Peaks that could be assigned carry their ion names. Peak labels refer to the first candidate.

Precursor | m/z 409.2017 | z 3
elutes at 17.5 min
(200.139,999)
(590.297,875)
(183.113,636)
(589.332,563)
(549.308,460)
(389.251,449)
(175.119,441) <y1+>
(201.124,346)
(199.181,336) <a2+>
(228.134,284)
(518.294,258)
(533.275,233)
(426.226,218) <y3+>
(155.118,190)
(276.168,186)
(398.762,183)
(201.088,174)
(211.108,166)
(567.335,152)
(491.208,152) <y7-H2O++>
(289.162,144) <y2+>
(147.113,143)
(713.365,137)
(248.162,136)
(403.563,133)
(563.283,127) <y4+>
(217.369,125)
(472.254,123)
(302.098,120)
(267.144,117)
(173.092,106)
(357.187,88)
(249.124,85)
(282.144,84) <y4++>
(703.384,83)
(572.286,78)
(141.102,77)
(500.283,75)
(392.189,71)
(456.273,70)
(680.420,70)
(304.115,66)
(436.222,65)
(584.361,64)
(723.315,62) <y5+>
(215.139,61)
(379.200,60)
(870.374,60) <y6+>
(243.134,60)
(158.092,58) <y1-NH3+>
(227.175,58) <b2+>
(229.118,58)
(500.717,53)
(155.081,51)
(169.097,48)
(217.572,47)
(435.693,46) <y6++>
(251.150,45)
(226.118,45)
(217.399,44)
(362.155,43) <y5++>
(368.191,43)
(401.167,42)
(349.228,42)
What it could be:
  LIEFC(+57.02)HHNR 0.99
Molecular formula: C53H80N18O14S; Monoisotopic mass: 1224.5822 Da; Error: +0.9 ppm; Bond coverage: 7 of 8; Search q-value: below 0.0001; From protein: Craniofacial development protein 2 (CFDP2, O02751)

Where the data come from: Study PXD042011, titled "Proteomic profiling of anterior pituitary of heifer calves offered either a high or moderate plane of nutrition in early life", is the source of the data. The sample originates from Bos taurus. Digestion protease: trypsin. The instrument in this experiment was Q Exactive HF; ions were fragmented by HCD.